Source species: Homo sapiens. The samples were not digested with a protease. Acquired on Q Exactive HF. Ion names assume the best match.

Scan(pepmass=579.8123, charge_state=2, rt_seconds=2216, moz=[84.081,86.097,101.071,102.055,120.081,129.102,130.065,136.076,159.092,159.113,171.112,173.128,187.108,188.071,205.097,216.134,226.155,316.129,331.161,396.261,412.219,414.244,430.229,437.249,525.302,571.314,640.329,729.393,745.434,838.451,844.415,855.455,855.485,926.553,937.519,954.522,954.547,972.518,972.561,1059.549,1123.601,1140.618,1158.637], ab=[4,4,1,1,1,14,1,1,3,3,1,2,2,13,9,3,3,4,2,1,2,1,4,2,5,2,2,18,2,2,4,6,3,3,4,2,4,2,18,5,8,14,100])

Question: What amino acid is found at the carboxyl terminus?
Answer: Tryptophan [W].

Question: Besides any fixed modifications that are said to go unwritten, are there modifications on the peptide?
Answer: No.

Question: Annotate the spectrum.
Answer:
84.081  immonium K-17
86.097  immonium L/I
102.055  immonium E
159.092  immonium W
159.113  a2
187.108  b2
205.097  y1
316.129  y2-18
331.161  int SKD
396.261  int PKGL
412.219  b4-18
430.229  b4
525.302  int PKGLE
729.393  y6
844.415  y7
954.522  b9
972.518  y8
1059.549  y9

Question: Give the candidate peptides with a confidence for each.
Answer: VSKDPKGLEW - almost certain

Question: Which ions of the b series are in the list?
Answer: b2, b4 and b9.

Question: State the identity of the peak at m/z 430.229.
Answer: Ion b4 is the peak at m/z 430.229: the first 4 residues (VSKD), charge 1+.

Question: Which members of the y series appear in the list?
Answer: y1, y6, y7, y8 and y9.